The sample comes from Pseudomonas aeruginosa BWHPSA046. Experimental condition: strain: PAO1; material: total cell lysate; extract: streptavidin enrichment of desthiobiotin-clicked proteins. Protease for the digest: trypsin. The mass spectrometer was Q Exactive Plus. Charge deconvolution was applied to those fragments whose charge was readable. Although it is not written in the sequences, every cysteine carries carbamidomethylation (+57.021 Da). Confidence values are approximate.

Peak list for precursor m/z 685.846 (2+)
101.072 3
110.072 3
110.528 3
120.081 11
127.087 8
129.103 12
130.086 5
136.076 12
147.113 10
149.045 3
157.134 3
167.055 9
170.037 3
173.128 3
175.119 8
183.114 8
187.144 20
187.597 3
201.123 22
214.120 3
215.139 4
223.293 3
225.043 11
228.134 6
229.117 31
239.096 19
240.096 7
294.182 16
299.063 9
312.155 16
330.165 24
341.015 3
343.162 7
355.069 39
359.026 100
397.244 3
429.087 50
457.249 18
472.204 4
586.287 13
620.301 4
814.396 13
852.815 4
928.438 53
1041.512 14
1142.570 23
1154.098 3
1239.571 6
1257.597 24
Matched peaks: 120.081 is imm F, 129.103 is y(1)-H2O, 130.086 is y(1)-NH3, 136.076 is imm Y, 147.113 is y(1), 187.144 is internal TL-CO, 201.123 is a(2), 215.139 is internal TL, 228.134 is internal LN, 229.117 is b(2), 294.182 is y(2), 312.155 is b(3)-H2O, 330.165 is b(3), 343.162 is internal NEV, 457.249 is y(3), 472.204 is internal NEVE, 586.287 is y(4), 620.301 is y(10)-H2O++, 814.396 is y(6), 928.438 is y(7), 1142.570 is y(9), 1257.597 is y(10)
What it could be: {"IDTLNEVEYFK": "99%"}
Modified residues: none | Formula: C63H95N13O21 | Monoisotopic mass: 1369.6765 Da | Cleavages seen: 9 of 10 | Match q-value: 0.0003 | Species: Pseudomonas aeruginosa | Residues whose order the peaks leave open: E6-V7